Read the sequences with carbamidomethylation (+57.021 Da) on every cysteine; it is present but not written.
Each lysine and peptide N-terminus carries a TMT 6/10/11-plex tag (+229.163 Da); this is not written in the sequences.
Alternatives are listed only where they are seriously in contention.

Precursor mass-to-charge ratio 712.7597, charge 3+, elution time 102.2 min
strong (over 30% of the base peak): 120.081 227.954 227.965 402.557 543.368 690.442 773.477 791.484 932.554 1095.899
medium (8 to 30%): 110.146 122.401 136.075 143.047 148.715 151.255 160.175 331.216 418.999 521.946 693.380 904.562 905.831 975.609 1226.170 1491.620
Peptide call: TIVFTLATQPILSLAYR
Confidence in the match: 90%
Mods: only the fixed ones
Molecular formula: C98[13C]4H167N22[15N]O26
Calculated monoisotopic mass: 2135.2557 Da
Mass error: +0.7 ppm
Intensity explained: 41%
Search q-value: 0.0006
Measured neutral mass: 2135.257 Da
Fragment matches:
932.554	y8
791.484	b5
120.081	imm(F)
690.442	b4
773.477	b5-H2O
543.368	b3
136.075	imm(Y)
975.609	b7
904.562	b6
331.216	b1

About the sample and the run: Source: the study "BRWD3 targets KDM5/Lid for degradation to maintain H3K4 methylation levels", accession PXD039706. The sample was prepared from Drosophila melanogaster. Experimental condition: material: embryos; time: 18-24 h after egg laying; extract: anti-HA immunoprecipitation; mixed conditions: BRWD3-HA IP and Oregon-R control IP, 3 replicates each. Digestion: trypsin. The peptide ions were fragmented by HCD; the mass spectrometer was Orbitrap Fusion.